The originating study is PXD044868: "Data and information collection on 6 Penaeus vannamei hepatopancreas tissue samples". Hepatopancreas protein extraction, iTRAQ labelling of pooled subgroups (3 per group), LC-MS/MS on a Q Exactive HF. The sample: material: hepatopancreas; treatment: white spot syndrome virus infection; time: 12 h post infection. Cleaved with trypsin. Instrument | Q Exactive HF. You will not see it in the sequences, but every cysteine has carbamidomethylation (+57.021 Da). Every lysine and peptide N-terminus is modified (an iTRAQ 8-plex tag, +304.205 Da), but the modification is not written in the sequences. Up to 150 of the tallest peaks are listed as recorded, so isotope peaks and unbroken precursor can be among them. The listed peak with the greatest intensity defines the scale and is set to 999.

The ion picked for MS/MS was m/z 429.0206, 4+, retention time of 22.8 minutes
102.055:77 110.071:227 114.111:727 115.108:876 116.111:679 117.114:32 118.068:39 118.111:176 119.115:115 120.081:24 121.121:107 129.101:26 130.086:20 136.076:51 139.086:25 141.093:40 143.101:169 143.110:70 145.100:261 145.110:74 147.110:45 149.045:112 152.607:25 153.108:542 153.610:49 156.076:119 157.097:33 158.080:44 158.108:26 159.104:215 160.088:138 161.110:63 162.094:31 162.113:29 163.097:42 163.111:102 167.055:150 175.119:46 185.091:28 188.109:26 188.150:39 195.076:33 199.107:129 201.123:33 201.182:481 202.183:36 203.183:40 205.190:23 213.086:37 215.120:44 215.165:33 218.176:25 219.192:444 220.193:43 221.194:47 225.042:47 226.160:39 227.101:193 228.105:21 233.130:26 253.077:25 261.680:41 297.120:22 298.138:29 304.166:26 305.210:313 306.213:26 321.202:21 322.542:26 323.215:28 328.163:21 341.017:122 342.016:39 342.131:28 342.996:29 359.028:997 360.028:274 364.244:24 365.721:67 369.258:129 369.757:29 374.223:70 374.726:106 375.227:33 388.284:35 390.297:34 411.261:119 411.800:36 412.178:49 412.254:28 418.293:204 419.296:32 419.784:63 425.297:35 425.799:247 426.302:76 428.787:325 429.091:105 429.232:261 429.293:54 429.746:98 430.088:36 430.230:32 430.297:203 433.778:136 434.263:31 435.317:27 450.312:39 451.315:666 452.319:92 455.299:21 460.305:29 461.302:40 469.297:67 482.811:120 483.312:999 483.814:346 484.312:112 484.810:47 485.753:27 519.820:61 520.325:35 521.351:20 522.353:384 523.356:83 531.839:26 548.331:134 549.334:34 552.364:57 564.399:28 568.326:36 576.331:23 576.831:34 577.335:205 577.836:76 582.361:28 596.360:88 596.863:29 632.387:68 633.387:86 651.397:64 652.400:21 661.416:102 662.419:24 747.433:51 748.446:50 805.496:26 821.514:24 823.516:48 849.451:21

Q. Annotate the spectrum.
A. y1 at 451.32, y1++ at 226.16, y2 at 522.35, y2++ at 261.68, y3 at 651.40, y4 at 748.45, y4++ at 374.73, b1 at 418.29, b2++ at 425.80, b3++ at 483.31, b4++ at 531.84, b5++ at 596.36, y3-H2O at 633.39, y4-H2O++ at 365.72, a1 at 390.30, internal PEA at 298.14, immonium E at 102.06, whole tag at 305.21, tag reporter at 114.11, tag reporter at 115.11, tag reporter at 116.11, tag reporter at 117.11, tag reporter at 118.11, tag reporter at 119.12, tag reporter at 121.12, whole tag iso1 at 306.21, y4++ iso1 at 375.23, b1 iso1 at 419.30, b2++ iso1 at 426.30, y1 iso1 at 452.32, b3++ iso1 at 483.81, b3++ iso2 at 484.31, b3++ iso3 at 484.81, y2 iso1 at 523.36, b5++ iso1 at 596.86, y3 iso1 at 652.40

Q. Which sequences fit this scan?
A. IKDPEAK (very strong)

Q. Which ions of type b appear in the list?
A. b1, b2, b3, b4 and b5.